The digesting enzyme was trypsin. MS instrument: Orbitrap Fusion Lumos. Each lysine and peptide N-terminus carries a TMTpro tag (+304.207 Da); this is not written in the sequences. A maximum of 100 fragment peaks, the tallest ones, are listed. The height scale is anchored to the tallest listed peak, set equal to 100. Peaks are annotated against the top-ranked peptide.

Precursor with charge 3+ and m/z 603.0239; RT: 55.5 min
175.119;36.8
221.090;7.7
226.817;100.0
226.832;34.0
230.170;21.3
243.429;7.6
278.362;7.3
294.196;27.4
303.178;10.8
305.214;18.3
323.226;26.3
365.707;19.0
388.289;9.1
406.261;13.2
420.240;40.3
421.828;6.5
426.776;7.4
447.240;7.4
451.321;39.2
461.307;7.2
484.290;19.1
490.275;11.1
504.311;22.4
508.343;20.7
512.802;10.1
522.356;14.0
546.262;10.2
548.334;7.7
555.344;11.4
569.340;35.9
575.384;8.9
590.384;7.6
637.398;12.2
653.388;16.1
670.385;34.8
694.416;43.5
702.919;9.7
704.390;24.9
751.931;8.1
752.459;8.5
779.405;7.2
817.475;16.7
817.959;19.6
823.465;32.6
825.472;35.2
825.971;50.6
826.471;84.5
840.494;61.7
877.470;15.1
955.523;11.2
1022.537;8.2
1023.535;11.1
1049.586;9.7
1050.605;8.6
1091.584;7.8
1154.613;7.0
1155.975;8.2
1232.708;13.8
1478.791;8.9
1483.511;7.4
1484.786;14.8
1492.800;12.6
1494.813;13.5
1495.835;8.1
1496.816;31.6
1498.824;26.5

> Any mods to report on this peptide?
Yes, record deamidation on N1.

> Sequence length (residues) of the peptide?
11 residues in total.

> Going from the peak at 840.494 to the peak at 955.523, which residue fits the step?
It works out to 115.029, which fits aspartate (D) (residue mass 115.027).

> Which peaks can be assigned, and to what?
[(840.494, "y8"), (694.416, "y10^2+"), (420.240, "b1"), (175.119, "y1"), (569.340, "b5^2+"), (670.385, "y6"), (823.465, "y8-NH3"), (484.290, "b3^2+"), (305.214, "intact tag"), (653.388, "b7^2+"), (955.523, "y9"), (512.802, "b4^2+"), (702.919, "b8^2+"), (752.459, "b9^2+"), (426.776, "b2^2+")]

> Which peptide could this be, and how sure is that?
N(+0.98)KDGIPAVVER - 0.99

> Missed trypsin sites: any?
Missed after K2; count 1.

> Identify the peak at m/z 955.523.
Peak at m/z 955.523, assigned y9: the last 9 residues (DGIPAVVER), charge 1+.

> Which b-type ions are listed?
b1, b2, b3, b4, b5, b7, b8 and b9.

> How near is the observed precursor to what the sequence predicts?
The deviation from the calculated m/z of 603.0238 is +0.1 ppm.